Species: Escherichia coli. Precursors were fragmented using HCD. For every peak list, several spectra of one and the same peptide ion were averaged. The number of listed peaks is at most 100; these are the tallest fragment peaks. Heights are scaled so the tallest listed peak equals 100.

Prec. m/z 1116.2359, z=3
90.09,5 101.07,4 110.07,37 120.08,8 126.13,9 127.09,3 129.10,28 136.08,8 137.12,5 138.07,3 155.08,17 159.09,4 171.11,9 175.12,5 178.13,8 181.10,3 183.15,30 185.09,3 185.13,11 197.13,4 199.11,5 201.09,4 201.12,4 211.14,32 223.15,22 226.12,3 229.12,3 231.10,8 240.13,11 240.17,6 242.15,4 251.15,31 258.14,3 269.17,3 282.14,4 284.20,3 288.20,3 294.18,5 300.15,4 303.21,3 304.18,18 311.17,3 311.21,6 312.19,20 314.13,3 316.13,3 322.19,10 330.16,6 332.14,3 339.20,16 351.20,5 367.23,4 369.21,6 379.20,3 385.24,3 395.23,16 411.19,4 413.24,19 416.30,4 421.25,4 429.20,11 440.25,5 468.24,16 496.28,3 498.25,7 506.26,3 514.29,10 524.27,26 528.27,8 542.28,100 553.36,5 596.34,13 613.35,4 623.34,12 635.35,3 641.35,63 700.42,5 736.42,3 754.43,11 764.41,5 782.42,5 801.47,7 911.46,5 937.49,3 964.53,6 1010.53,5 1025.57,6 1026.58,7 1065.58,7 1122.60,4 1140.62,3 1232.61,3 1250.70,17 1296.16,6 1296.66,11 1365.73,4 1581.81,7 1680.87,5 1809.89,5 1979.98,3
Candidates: {"IGTT(hex)EVIPGLAEK(+8)WEVSEDGKTYTFHLR": 0.60, "something else": 0.40}
Ions assigned: 110.07 is imm H, 120.08 is imm F, 136.08 is imm Y, 159.09 is imm W, 171.11 is b2, 175.12 is y1, 288.20 is y2, 937.49 is y7, 1065.58 is y8, 1122.60 is y9